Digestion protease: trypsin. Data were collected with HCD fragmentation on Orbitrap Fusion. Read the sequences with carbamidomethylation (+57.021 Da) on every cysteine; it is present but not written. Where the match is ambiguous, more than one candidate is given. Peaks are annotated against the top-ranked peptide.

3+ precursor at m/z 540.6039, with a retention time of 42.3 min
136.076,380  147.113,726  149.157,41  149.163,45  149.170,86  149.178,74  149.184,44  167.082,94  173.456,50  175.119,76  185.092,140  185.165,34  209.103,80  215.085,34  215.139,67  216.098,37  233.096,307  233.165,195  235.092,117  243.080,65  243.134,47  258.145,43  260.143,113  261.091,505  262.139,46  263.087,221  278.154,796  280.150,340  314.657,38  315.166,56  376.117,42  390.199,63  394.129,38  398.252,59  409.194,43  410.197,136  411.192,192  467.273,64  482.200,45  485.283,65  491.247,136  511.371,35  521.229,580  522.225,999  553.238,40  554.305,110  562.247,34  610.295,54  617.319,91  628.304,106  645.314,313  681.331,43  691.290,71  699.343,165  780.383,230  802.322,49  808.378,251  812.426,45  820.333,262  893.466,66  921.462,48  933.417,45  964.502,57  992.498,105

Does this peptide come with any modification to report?
No, none.

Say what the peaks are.
147.11 [y1 +K] | 390.20 [y3 +NE] | 491.25 [y4 +T] | 628.30 [y5 +H] | 314.66 [y5²⁺] | 699.34 [y6 +A] | 812.43 [y7 +I] | 398.25 [b3 +RQI] | 485.28 [b4 +S] | 645.31 [b5 +C] | 808.38 [b6 +Y] | 921.46 [b7 +I] | 992.50 [b8 +A] | 258.15 [y2-H2O] | 610.30 [y5-H2O] | 681.33 [y6-H2O] | 467.27 [b4-H2O] | 617.32 [a5] | 780.38 [a6] | 893.47 [a7] | 964.50 [a8] | 482.20 [internal HTNE] | 136.08 [Imm-Y]

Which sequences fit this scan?
  RQISCYIAHTNEK (confidence 0.99)

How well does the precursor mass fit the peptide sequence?
A theoretical m/z of 540.6035 puts the error at +0.8 ppm.

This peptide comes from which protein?
tRNA uridine 5-carboxymethylaminomethyl modification enzyme MnmG 2 (mnmG2, Q8RI88), residues 242 to 254.

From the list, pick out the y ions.
y1, y3, y4, y5, y6 and y7.